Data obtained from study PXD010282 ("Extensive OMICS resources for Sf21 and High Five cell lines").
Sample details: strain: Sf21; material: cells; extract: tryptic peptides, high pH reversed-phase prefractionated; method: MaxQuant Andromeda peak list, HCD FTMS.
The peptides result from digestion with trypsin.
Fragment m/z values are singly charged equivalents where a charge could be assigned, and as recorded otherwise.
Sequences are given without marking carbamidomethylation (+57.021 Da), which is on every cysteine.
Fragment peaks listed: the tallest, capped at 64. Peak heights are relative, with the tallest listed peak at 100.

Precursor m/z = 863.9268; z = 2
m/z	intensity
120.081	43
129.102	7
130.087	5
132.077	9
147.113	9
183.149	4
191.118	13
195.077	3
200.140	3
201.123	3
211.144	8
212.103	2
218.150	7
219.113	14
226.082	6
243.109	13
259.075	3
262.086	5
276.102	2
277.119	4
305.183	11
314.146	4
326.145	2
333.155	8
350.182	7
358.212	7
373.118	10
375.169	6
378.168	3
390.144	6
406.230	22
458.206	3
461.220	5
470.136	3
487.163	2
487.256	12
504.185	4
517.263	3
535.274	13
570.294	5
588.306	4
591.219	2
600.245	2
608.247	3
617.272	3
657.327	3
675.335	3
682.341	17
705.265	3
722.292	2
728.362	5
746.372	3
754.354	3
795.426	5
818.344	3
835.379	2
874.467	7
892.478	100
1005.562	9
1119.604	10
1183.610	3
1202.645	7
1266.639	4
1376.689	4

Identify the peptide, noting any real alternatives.
FANQM[Oxidation]NIPLFETSAK
Posterior probability: 0.99
Lower-ranked matches: -

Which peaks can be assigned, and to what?
120.081  imm(F)
129.102  y1-H2O
130.087  y1-NH3
147.113  y1
183.149  int(IP-CO)
191.118  a2
200.140  y2-H2O
201.123  y2-NH3
211.144  int(IP)
218.150  y2
219.113  b2
243.109  int(NQ)
262.086  int(M[Oxidation]N)
276.102  int(QM[Oxidation])
277.119  int(FE)
305.183  y3
314.146  int(ANQ)
333.155  b3
358.212  int(PLF)
375.169  int(M[Oxidation]NI)
378.168  int(FET)
390.144  int(NQM[Oxidation])
406.230  y4
461.220  b4
487.256  int(PLFE)
504.185  int(NQM[Oxidation]N)
517.263  y5-H2O
535.274  y5
588.306  int(PLFET)
591.219  b5-NH3
608.247  b5
675.335  int(PLFETS)
682.341  y6
705.265  b6-NH3
722.292  b6
795.426  y7
818.344  b7-NH3
835.379  b7
874.467  y8-H2O
892.478  y8
1005.562  y9
1119.604  y10
1202.645  y11-CH4SO
1266.639  y11
1376.689  y12-H2O